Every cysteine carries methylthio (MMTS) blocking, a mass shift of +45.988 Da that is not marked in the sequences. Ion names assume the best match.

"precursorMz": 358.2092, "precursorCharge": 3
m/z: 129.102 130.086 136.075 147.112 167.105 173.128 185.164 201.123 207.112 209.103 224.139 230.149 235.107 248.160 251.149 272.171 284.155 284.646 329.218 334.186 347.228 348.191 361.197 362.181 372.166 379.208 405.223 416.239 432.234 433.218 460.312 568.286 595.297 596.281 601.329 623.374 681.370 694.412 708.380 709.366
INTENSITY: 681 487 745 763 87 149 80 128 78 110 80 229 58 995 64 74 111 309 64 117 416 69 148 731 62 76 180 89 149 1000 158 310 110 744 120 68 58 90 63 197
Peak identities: y1-H2O (129.102) | y1-NH3 (130.086) | imm(Y) (136.075) | y1 (147.112) | internal VT-CO (173.128) | internal VT (201.123) | internal AY-CO (207.112) | internal HA (209.103) | b2-H2O (224.139) | y2-H2O (230.149) | internal AY (235.107) | y2 (248.160) | internal LH (251.149) | y3-H2O (329.218) | y3 (347.228) | internal AYL (348.191) | b3-H2O (361.197) | b3-NH3 (362.181) | internal HAY (372.166) | b3 (379.208) | y7++ (416.239) | b4-H2O (432.234) | b4-NH3 (433.218) | y4 (460.312) | b5-H2O (595.297) | b5-NH3 (596.281) | y5 (623.374) | y6 (694.412) | b6-H2O (708.380) | b6-NH3 (709.366)
Best hit: QLHAYLVTK
Reliability: 99%
Could also be: none
Modifications: none
Theoretical neutral mass: 1071.6077 Da
Bond coverage: 7 of 8
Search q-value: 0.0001
Source protein: Nucleolar protein 56 (AXG93_2415s1090, A0A176VUP9)
Species: Marchantia polymorpha
Neutral mass: 1071.606 Da

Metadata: Organism: Marchantia polymorpha. Peptides were generated by digestion with trypsin. Fragmentation: HCD; instrument: Orbitrap Exploris 480.